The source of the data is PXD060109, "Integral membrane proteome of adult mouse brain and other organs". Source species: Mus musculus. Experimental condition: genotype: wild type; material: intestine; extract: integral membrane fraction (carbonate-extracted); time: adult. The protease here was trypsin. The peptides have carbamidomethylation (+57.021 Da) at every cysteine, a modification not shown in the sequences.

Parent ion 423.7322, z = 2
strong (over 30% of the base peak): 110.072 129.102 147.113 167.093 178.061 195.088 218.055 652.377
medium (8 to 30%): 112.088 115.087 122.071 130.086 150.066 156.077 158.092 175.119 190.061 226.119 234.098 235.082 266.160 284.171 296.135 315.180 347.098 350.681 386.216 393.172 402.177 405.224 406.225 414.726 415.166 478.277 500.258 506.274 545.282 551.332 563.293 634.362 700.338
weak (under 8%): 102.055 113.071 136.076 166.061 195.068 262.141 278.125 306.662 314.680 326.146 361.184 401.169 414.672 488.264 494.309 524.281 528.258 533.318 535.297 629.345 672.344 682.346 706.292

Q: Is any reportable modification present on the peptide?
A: No, none.

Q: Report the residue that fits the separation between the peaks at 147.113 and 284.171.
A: Observed 137.058, residue mass 137.059, matched to histidine (H).

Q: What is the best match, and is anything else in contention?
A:
1. GHTGPLHK 0.99

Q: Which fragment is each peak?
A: imm. H 110.072; y1-H2O 129.102; y1-NH3 130.086; y1 147.113; a2 167.093; b2 195.088; y2-H2O 266.160; b3-H2O 278.125; y2 284.171; b3 296.135; b7++ 350.681; y7-H2O++ 386.216; GPLH internal 405.224; p-H2O++ 414.726; y4 494.309; a6 535.297; b6-H2O 545.282; y5 551.332; b6 563.293; y6-H2O 634.362; y6 652.377; b7-H2O 682.346